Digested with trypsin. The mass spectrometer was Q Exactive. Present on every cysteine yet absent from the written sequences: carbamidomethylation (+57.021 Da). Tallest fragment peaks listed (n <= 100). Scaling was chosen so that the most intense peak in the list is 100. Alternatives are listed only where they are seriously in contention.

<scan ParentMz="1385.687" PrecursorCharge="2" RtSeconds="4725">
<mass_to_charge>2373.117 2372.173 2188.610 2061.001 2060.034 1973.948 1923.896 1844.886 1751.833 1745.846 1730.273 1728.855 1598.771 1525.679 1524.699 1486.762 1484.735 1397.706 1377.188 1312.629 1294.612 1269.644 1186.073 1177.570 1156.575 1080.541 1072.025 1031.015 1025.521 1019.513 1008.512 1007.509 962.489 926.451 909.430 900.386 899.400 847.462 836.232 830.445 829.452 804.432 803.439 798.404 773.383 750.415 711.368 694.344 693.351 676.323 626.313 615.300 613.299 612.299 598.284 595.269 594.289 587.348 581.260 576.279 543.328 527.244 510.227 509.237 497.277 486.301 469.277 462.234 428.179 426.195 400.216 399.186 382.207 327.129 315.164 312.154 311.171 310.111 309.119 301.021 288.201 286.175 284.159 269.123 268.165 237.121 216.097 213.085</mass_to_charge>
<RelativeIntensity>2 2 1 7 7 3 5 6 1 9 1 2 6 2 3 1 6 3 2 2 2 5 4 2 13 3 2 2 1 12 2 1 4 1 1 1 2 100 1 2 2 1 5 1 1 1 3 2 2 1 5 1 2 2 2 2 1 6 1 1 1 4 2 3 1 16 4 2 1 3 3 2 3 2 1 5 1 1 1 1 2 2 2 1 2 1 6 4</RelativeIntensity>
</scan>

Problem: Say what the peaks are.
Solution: 288.20 = y2 +LR; 486.30 = y4 +PT; 587.35 = y5 +T; 750.42 = y6 +Y; 847.46 = y7 +P; 962.49 = y8 +D; 1019.51 = y9 +G; 1156.58 = y10 +H; 1269.64 = y11 +I; 1397.71 = y12 +Q; 1484.74 = y13 +S; 1598.77 = y14 +N; 1745.85 = y15 +F; 1844.89 = y16 +V; 2060.03 = y18 +SQ; 1186.07 = y21++ +PDV; 286.18 = b3 +LAT; 400.22 = b4 +N; 497.28 = b5 +P; 612.30 = b6 +D; 711.37 = b7 +V; 798.40 = b8 +S; 926.45 = b9 +Q; 1025.52 = b10 +V; 1751.83 = b16; 1923.90 = b18 +GD; 469.28 = y4-NH3; 829.45 = y7-H2O; 830.45 = y7-NH3; 1728.86 = y15-NH3; 1177.57 = y21-NH3++; 268.17 = b3-H2O; 382.21 = b4-H2O; 594.29 = b6-H2O; 595.27 = b6-NH3; 693.35 = b7-H2O; 694.34 = b7-NH3; 909.43 = b9-NH3; 1007.51 = b10-H2O; 1008.51 = b10-NH3; 1377.19 = precursor-NH3++; 213.09 = int PD; 216.10 = int TN; 310.11 = int HGD; 312.15 = int PDV; 315.16 = int VSQ; 327.13 = int NPD; 399.19 = int PDVS; 426.20 = int NPDV; 428.18 = int TNPD; 462.23 = int SQVF; 527.24 = int PDVSQ; 626.31 = int PDVSQV

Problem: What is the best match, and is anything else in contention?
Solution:
- LATNPDVSQVFNSQIHGDPYTPTLR (near certain, 99%)

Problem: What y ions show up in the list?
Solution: y2, y4, y5, y6, y7, y8, y9, y10, y11, y12, y13, y14, y15, y16, y18 and y21.

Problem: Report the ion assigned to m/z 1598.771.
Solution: The m/z 1598.771 peak is y14, meaning the last 14 residues (NSQIHGDPYTPTLR), charge 1+.

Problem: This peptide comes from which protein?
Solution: Plastocyanin-like domain-containing protein (NITMOv2_3660, A0A0K2GHG0), residues 1080 to 1104.